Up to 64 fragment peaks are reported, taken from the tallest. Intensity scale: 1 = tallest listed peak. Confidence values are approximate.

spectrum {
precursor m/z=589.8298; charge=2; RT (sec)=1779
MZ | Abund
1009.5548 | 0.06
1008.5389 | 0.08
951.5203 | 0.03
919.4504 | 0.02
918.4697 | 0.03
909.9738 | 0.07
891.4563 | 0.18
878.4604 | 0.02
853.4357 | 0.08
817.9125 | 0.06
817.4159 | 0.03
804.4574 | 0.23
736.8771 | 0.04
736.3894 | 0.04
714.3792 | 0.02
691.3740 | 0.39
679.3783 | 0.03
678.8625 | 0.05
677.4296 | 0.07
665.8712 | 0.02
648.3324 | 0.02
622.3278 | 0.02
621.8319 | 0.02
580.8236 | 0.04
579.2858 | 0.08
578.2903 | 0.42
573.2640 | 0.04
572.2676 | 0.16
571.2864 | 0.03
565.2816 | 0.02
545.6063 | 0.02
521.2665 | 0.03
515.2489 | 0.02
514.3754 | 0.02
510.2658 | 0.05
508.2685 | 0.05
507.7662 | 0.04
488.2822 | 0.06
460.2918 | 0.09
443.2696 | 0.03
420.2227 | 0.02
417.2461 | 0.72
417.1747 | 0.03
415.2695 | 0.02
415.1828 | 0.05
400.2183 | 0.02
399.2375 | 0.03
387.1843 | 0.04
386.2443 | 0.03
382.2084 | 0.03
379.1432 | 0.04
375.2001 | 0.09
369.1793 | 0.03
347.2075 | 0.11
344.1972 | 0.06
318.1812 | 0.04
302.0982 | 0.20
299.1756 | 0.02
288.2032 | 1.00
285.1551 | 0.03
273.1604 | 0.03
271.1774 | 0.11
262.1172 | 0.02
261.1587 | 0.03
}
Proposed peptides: {"GLGFLIGTGTSR": "high, 99%"}
Modifications: none | Elemental formula: C52H87N15O16 | Calculated monoisotopic mass: 1177.6455 Da | Precursor mass error: -0.4 ppm | Explained intensity: 29% | Bonds covered: 7 of 11 | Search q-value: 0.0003 | Species: Myxococcus xanthus | Precursor neutral mass: 1177.645 Da | Order not fixed by the main ion series: G1-L2, G9-R12
Identified fragments: LGF internal at 318.1812 | a4 at 347.2075 | b4 at 375.2001 | y4 at 420.2227 | a5 at 460.2918 | b5 at 488.2822 | y5 at 521.2665 | y6 at 578.2903 | parent-H2O^2 at 580.8236 | y7 at 691.3740 | y8 at 804.4574 | y9 at 951.5203 | y10 at 1008.5389

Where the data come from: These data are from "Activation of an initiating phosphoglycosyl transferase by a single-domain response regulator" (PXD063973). The sample is from Myxococcus xanthus DK 1622. The sample: strain: DK1622 background; material: cells. The proteins were cleaved with trypsin. The mass spectrometer used was Orbitrap Exploris 480, with HCD as the fragmentation method.